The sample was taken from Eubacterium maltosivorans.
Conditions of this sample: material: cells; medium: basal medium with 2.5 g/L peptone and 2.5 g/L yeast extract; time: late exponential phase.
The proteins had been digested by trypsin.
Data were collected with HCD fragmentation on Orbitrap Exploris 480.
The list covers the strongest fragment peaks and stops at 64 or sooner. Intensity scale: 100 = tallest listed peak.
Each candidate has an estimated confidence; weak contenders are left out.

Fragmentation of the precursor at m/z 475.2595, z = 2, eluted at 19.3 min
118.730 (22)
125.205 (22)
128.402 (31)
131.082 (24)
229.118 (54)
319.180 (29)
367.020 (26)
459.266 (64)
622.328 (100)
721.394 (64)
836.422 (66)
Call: IDVYGINR, probability 99%
Formula: C42H68N12O13
Intensity explained: 69%
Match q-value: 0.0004
Protein: ATP-dependent 6-phosphofructokinase (pfkA, A0A4P9C8Y5)
Protein's organism: Eubacterium maltosivorans
Stretches of unproven order: G5-R8
Ion assignments: 229.118 [b2+] | 459.266 [y4+] | 622.328 [y5+] | 721.394 [y6+] | 836.422 [y7+]